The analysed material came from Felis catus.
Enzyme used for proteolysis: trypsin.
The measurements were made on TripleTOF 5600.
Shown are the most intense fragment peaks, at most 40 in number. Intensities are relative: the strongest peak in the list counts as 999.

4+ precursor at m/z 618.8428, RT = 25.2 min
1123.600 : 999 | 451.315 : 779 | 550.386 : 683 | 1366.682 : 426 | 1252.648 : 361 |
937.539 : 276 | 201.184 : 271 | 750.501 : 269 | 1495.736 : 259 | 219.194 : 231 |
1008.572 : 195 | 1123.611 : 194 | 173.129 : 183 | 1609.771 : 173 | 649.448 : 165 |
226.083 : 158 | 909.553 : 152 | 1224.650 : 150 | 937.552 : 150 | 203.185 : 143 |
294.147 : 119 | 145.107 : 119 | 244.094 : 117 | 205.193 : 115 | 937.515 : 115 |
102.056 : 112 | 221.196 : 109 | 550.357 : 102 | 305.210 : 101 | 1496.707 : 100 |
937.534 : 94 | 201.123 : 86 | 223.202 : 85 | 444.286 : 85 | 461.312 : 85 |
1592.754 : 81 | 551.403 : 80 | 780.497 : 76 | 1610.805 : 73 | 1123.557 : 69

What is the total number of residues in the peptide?
Its length is 16 residues.

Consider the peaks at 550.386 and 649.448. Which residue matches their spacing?
The residue mass of valine (V) is 99.068, which matches the gap of 99.062.

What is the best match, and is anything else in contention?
{"[iTRAQ8plex]-RVTFEADENENITVVK[iTRAQ8plex]": "99%"}

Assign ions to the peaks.
102.056 -> imm. E; 173.129 -> int VT-CO; 201.123 -> int VT; 226.083 -> int EN-H2O; 244.094 -> int EN; 305.210 -> tag ion; 451.315 -> y1; 461.312 -> b1; 550.386 -> y2; 649.448 -> y3; 750.501 -> y4; 937.539 -> b5; 1008.572 -> b6; 1123.600 -> b7; 1224.650 -> a8; 1252.648 -> b8; 1366.682 -> b9; 1495.736 -> b10; 1592.754 -> b11-NH3; 1609.771 -> b11

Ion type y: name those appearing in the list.
y1, y2, y3 and y4.

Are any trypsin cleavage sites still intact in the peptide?
1, on the C-terminal side of R1.